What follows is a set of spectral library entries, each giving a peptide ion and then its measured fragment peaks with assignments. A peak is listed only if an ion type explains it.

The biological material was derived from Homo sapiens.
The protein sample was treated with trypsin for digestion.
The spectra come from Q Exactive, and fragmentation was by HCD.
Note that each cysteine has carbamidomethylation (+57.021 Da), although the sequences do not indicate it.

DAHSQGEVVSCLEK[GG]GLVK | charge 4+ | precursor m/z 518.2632
Peak: 102.056, Intensity: 44.5 [immonium E]; Peak: 110.072, Intensity: 100.0 [immonium H]; Peak: 129.103, Intensity: 55.0 [y1-H2O+]; Peak: 130.087, Intensity: 48.0 [y1-NH3+]
Peak: 133.044, Intensity: 19.6 [immonium C(cam)]; Peak: 147.113, Intensity: 69.2 [y1+]; Peak: 159.077, Intensity: 16.2 [a2+]; Peak: 187.072, Intensity: 19.5 [b2+]
Peak: 246.182, Intensity: 24.7 [y2+]; Peak: 324.131, Intensity: 34.1 [b3+]; Peak: 411.161, Intensity: 15.8 [b4+]; Peak: 416.287, Intensity: 36.5 [y4+]
Peak: 539.222, Intensity: 22.0 [b5+]; Peak: 574.313, Intensity: 36.4 [y9++]; Peak: 596.244, Intensity: 30.3 [b6+]; Peak: 658.426, Intensity: 25.0 [y5+]
Peak: 725.287, Intensity: 50.5 [b7+]; Peak: 787.469, Intensity: 41.7 [y6+]; Peak: 824.358, Intensity: 17.4 [b8+]; Peak: 900.555, Intensity: 37.8 [y7+]
Peak: 1147.617, Intensity: 20.2 [y9+]
Match probability: 0.99

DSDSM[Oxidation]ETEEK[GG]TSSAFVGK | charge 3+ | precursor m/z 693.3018
Peak: 102.056, Intensity: 7.0 [immonium E]; Peak: 120.081, Intensity: 15.1 [immonium F]; Peak: 129.103, Intensity: 29.6 [y1-H2O+]; Peak: 130.087, Intensity: 9.6 [y1-NH3+]
Peak: 147.113, Intensity: 16.3 [y1+]; Peak: 175.072, Intensity: 100.0 [a2+]; Peak: 185.056, Intensity: 38.8 [b2-H2O+]; Peak: 186.124, Intensity: 14.8 [y2-H2O+]
Peak: 203.067, Intensity: 56.0 [b2+]; Peak: 203.103, Intensity: 5.0 [int. ET-CO]; Peak: 204.135, Intensity: 96.8 [y2+]; Peak: 213.087, Intensity: 5.2 [int. ET-H2O]
Peak: 228.098, Intensity: 10.0 [int. SSA-H2O]; Peak: 231.098, Intensity: 6.5 [int. ET]; Peak: 235.075, Intensity: 12.4 [int. SM[Oxidation]]; Peak: 246.108, Intensity: 4.3 [int. SSA]
Peak: 277.086, Intensity: 13.6 [int. M[Oxidation]E]; Peak: 300.083, Intensity: 27.8 [b3-H2O+]; Peak: 303.203, Intensity: 46.8 [y3+]; Peak: 306.146, Intensity: 8.5 [int. SAF]
Peak: 318.093, Intensity: 11.4 [b3+]; Peak: 332.091, Intensity: 7.1 [int. DSM[Oxidation]-H2O]; Peak: 344.194, Intensity: 5.3 [int. K[GG]T]; Peak: 350.102, Intensity: 6.9 [int. DSM[Oxidation]]
Peak: 354.177, Intensity: 4.3 [int. EK[GG]-H2O]; Peak: 364.119, Intensity: 8.3 [int. SM[Oxidation]E]; Peak: 372.189, Intensity: 5.3 [int. EK[GG]]; Peak: 387.116, Intensity: 7.6 [b4-H2O+]
Peak: 393.177, Intensity: 5.5 [int. SSAF]; Peak: 405.126, Intensity: 9.5 [b4+]; Peak: 450.272, Intensity: 25.9 [y4+]; Peak: 519.784, Intensity: 9.1 [y9++]
Peak: 521.310, Intensity: 14.0 [y5+]; Peak: 552.163, Intensity: 5.0 [b5+]; Peak: 575.300, Intensity: 8.3 [y10-H2O++]; Peak: 608.343, Intensity: 26.5 [y6+]
Peak: 639.822, Intensity: 6.3 [y11-H2O++]; Peak: 695.374, Intensity: 51.4 [y7+]; Peak: 796.424, Intensity: 53.9 [y8+]; Peak: 880.906, Intensity: 4.6 [y15++]
Peak: 881.404, Intensity: 5.4 [y15++ iso1]; Peak: 1038.559, Intensity: 9.6 [y9+]; Peak: 1167.605, Intensity: 5.0 [y10+]
Match probability: 0.99